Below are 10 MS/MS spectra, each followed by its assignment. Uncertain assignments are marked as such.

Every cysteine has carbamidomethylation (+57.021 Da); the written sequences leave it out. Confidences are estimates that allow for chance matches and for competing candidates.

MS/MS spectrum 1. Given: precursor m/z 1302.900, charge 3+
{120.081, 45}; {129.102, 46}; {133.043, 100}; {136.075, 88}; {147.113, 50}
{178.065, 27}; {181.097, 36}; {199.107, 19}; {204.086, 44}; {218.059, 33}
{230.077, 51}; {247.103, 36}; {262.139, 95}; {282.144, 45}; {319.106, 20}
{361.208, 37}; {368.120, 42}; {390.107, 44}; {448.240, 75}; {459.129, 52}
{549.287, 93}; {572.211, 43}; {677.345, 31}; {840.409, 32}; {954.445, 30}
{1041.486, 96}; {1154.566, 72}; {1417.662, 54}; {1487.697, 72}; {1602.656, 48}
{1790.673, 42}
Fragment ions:
imm(F) 120.081
y1-H2O 129.102
imm(C(cam)) 133.043
imm(Y) 136.075
y1 147.113
internal PT-H2O 181.097
internal PT 199.107
internal CG 218.059
b2 230.077
y2 262.139
internal TCG 319.106
y3 361.208
b3 390.107
y4 448.240
y5 549.287
y6 677.345
y7 840.409
y8 954.445
y9 1041.486
y10 1154.566
y13 1487.697
Candidate peptides:
1. DNCCILDERFGSYCPTTCGIADFLSNYQTSVDK | fairly confident, 90%

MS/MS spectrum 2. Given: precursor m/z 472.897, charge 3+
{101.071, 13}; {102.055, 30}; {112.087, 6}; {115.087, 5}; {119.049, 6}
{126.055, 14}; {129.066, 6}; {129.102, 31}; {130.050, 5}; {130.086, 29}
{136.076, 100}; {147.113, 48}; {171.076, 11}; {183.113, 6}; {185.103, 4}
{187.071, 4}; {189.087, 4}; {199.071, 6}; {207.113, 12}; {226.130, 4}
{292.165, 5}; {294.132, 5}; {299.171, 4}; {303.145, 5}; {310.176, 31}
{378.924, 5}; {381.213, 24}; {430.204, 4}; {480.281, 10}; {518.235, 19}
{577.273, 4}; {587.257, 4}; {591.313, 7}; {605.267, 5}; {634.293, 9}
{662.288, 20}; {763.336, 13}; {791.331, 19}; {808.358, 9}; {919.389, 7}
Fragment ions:
imm(Q) 101.071
a1 102.055
imm(R-NH3) 112.087
y1-H2O 129.102
y1-NH3 130.086
imm(Y) 136.076
y1 147.113
internal GE 187.071
a2 189.087
b2-H2O 199.071
y2-H2O 292.165
internal QVA 299.171
y2 310.176
y3 381.213
internal RSGE 430.204
y4 480.281
b4-H2O 518.235
y5-NH3 591.313
b5-H2O 605.267
b6-H2O 662.288
b7-H2O 791.331
b8-H2O 919.389
Candidate peptides:
1. ESYRSGEQVAYK | fairly confident, 90%

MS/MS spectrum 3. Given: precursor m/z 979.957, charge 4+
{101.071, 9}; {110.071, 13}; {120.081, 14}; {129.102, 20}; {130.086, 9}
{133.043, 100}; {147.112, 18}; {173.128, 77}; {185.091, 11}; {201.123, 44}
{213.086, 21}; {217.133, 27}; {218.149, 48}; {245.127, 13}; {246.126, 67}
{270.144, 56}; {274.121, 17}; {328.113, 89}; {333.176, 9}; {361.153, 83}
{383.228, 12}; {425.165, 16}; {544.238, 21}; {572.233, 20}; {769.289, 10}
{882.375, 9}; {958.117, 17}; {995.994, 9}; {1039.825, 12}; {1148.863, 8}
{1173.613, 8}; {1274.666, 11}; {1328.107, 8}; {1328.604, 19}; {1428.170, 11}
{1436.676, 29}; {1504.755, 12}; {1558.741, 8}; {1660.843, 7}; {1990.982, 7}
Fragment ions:
imm(Q) 101.071
imm(H) 110.071
imm(F) 120.081
y1-H2O 129.102
y1-NH3 130.086
imm(C(cam)) 133.043
y1 147.112
a2 173.128
internal PS 185.091
b2 201.123
internal PD 213.086
internal PF-CO 217.133
y2 218.149
internal PF 245.127
internal CL-CO 246.126
internal CL 274.121
internal PDD 328.113
y3 333.176
b3 361.153
internal PDDP 425.165
internal PDDPF 572.233
y27^3 958.117
y19^2 995.994
y11 1173.613
y12 1274.666
y27-NH3^2 1428.170
y27^2 1436.676
y14 1504.755
y29^2 1558.741
y16 1660.843
y19 1990.982
Candidate peptides:
1. TVCLPDDPFPSGTECHISGWGVTETGEGSRQLLDAK | fairly confident, 90%

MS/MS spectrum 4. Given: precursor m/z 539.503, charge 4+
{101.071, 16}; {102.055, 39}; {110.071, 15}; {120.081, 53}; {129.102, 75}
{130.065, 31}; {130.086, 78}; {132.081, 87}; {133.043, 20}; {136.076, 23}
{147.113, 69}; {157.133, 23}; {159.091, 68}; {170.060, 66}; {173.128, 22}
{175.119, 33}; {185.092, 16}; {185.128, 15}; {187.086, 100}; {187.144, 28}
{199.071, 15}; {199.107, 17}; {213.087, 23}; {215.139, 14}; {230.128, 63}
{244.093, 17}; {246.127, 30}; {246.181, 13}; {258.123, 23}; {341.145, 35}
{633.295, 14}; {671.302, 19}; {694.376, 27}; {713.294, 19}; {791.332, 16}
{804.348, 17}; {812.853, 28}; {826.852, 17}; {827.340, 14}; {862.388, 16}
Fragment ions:
imm(Q) 101.071
imm(E) 102.055
y1-H2O 129.102
y1-NH3 130.086
imm(C(cam)) 133.043
imm(Y) 136.076
y1 147.113
imm(W) 159.091
a2 230.128
y2 246.181
b2 258.123
y15^3 633.295
b11^2 713.294
b12^2 791.332
Candidate peptides:
1. AWEDTLDRYCDREQAVK | fairly confident, 90%

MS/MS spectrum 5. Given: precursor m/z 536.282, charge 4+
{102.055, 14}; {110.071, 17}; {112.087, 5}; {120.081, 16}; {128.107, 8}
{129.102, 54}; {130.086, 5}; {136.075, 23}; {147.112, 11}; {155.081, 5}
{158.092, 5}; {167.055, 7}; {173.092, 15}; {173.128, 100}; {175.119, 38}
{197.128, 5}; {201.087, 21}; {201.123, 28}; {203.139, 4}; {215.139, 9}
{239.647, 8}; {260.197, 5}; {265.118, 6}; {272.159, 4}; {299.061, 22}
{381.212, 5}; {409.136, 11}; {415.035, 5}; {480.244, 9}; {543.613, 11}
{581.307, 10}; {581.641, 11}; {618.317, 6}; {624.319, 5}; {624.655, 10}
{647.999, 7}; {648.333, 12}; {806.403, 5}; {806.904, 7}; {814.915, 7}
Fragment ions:
imm(E) 102.055
imm(H) 110.071
imm(R-NH3) 112.087
imm(F) 120.081
y1-NH3 158.092
internal AE-CO 173.092
a2 173.128
y1 175.119
internal AE 201.087
b2 201.123
y3^2 239.647
b3 272.159
y13^3 543.613
y14^3 581.307
y14^3+i 581.641
y15^3 624.319
y15^3+i 624.655
y16^3 647.999
y16^3+i 648.333
y13-NH3^2 806.403
y13-NH3^2+i 806.904
y13^2 814.915
Candidate peptides:
1. SLAELSGHLDRQVEEFRR | fairly confident, 90%

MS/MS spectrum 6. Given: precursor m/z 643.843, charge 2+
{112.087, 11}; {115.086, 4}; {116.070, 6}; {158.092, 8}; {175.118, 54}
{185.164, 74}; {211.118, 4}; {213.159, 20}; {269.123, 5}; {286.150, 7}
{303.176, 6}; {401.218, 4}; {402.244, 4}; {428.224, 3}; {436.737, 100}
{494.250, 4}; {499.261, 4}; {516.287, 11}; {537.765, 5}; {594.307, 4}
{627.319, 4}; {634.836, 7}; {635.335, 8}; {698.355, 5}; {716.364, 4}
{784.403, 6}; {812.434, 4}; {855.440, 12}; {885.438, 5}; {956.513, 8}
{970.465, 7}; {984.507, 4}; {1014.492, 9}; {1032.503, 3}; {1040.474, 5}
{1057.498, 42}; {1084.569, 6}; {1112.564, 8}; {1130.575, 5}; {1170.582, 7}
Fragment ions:
imm(R-NH3) 112.087
y1-NH3 158.092
y1 175.118
a2 185.164
b2 213.159
y2-NH3 286.150
y2 303.176
y6^2 401.218
y3 402.244
y7-NH3^2 428.224
y7^2 436.737
y8^2 494.250
y4-NH3 499.261
y4 516.287
y9^2 537.765
y10^2 594.307
y5-H2O 627.319
parent-H2O^2 634.836
parent-NH3^2 635.335
y6-NH3 784.403
y7-NH3 855.440
b8 885.438
a9 956.513
y8-NH3 970.465
b9 984.507
y9-NH3 1057.498
a10 1084.569
b10 1112.564
y10-NH3 1170.582
Candidate peptides:
1. VISDARENVQR | confident, 99%

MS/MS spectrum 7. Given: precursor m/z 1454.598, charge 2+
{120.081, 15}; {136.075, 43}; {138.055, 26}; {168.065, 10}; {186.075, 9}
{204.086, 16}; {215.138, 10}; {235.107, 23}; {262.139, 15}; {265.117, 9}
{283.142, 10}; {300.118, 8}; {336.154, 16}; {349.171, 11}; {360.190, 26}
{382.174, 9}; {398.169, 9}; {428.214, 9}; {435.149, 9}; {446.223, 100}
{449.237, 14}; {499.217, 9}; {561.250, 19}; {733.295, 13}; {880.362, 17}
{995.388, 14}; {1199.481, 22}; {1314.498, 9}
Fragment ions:
imm(F) 120.081
imm(Y) 136.075
b2 215.138
internal YA 235.107
y2 262.139
internal TY 265.117
internal DPS 300.118
internal TYA 336.154
y3 349.171
b3-H2O 360.190
internal AYF 382.174
internal YAY 398.169
y4-H2O 428.214
internal DGFD 435.149
y4 446.223
b4 449.237
internal TYAY 499.217
y5 561.250
y7 733.295
y8 880.362
y9 995.388
y11 1199.481
y12 1314.498
Candidate peptides:
1. LTYAYFMGGEAGDAFDGFDFGDDPSDK | fairly confident, 90%

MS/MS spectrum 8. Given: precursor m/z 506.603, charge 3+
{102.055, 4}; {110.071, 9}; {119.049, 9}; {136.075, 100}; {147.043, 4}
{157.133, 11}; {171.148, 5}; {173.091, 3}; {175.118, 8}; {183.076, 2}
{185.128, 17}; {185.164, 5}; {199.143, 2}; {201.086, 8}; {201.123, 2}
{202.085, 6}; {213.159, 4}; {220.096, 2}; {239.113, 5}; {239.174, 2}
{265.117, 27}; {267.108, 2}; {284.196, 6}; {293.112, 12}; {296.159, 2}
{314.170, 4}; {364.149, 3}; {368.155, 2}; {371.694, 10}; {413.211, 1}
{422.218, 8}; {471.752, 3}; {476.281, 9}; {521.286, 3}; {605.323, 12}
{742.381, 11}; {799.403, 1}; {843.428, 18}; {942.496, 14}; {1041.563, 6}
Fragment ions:
imm(E) 102.055
imm(H) 110.071
imm(Y) 136.075
internal AL-CO 157.133
internal VV-CO 171.148
internal EA-CO 173.091
y1 175.118
internal EA-H2O 183.076
internal AL 185.128
internal LV-CO 185.164
internal VV 199.143
internal EA 201.086
internal VT 201.123
internal LV 213.159
internal TH 239.113
a2 265.117
internal HE 267.108
internal ALV 284.196
b2 293.112
internal EAL-H2O 296.159
internal EAL 314.170
b3 364.149
internal THE 368.155
y6^2 371.694
y7-H2O^2 413.211
y7^2 422.218
y8^2 471.752
y4 476.281
y9^2 521.286
y5 605.323
y6 742.381
y7 843.428
y8 942.496
y9 1041.563
Candidate peptides:
1. YEALVVTHESTIR | confident, 99%

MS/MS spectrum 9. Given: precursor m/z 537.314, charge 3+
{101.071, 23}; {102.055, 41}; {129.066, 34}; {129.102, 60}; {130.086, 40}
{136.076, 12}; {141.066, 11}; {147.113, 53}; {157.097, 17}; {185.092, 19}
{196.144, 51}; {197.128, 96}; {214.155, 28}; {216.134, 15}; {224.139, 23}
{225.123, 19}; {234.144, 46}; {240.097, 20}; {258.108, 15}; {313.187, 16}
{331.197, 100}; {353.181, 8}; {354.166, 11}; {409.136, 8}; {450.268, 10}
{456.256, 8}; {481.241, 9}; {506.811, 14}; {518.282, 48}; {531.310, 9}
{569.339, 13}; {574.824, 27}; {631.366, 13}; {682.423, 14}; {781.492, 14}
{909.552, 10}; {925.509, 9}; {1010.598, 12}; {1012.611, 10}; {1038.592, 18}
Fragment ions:
a1 101.071
imm(E) 102.055
y1-H2O 129.102
y1-NH3 130.086
y1 147.113
y3-H2O^2 157.097
internal PS 185.092
a2 214.155
y2-H2O 216.134
b2-H2O 224.139
b2-NH3 225.123
y2 234.144
internal EQ-H2O 240.097
internal EQ 258.108
y3-H2O 313.187
y3 331.197
b3-H2O 353.181
b3-NH3 354.166
y8^2 450.268
internal IARD 456.256
b4-H2O 481.241
y9^2 506.811
b9-H2O^2 518.282
parent-H2O^3 531.310
b10-H2O^2 574.824
b11-H2O^2 631.366
y9 1012.611
Candidate peptides:
1. QLEQVIARDLLPSK | fairly confident, 90%

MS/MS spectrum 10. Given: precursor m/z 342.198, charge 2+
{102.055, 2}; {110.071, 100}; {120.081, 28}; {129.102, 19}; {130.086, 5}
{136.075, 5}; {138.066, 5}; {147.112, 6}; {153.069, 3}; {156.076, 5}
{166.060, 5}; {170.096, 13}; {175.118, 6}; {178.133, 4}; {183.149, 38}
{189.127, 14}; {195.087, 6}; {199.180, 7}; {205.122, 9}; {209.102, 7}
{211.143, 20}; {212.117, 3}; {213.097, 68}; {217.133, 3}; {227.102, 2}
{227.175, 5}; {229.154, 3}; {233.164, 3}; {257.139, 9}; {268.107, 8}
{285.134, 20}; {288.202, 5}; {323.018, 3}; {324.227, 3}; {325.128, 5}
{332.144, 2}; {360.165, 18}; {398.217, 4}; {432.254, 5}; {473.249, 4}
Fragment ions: none made
Candidate peptides: no confident match

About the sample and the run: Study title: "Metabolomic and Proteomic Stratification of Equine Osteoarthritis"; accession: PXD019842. Sample organism: Equus caballus. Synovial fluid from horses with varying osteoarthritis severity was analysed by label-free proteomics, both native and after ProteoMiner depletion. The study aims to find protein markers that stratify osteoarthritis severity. The peptides come from proteins digested with trypsin. Instrument | Q Exactive.